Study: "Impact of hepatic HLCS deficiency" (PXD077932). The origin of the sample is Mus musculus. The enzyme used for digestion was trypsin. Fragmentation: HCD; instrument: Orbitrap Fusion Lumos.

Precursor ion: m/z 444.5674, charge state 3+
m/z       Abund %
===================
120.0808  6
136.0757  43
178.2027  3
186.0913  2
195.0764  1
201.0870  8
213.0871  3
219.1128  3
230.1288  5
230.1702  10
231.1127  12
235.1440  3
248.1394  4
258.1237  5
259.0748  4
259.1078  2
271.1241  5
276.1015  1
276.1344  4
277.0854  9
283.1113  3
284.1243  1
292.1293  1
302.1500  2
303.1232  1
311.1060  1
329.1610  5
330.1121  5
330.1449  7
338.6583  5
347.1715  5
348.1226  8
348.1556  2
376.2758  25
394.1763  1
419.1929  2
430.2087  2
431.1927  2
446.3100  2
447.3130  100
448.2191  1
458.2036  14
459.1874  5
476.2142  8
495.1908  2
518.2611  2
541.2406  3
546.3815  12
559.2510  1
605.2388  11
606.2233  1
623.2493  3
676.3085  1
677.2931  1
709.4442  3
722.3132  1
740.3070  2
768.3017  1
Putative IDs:
- QFAEM[+15.9949]YVAK[+229.1629]	confident
Modifications: oxidation on M5 and a TMT 6/10/11-plex tag on K9; Elemental formula: C58[13C]4H95N12[15N]O17S; Monoisotopic mass: 1330.6794 Da; Precursor error: +0.7 ppm; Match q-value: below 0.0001; Protein match: Elongation factor 2 (Eef2, P58252); Observed mass: 1330.680 Da
Fragment matches: 376.2758 y1 | 447.3130 y2 | 546.3815 y3 | 709.4442 y4 | 276.1344 b2 | 347.1715 b3 | 476.2142 b4 | 623.2493 b5 | 258.1237 b2-H2O | 259.1078 b2-NH3 | 329.1610 b3-H2O | 330.1449 b3-NH3 | 458.2036 b4-H2O | 459.1874 b4-NH3 | 559.2510 b5-CH4SO | 605.2388 b5-H2O | 606.2233 b5-NH3 | 722.3132 b6-CH4SO | 768.3017 b6-H2O | 248.1394 a2 | 448.2191 a4 | 201.0870 int(AE) | 219.1128 int(FA) | 259.0748 int(EM[+15.9949]-H2O) | 277.0854 int(EM[+15.9949]) | 283.1113 int(M[+15.9949]Y-CO) | 311.1060 int(M[+15.9949]Y) | 330.1121 int(AEM[+15.9949]-H2O) | 348.1226 int(AEM[+15.9949]) | 348.1556 int(FAE) | 495.1908 int(FAEM[+15.9949]) | 120.0808 imm F | 136.0757 imm Y | 230.1702 cleaved tag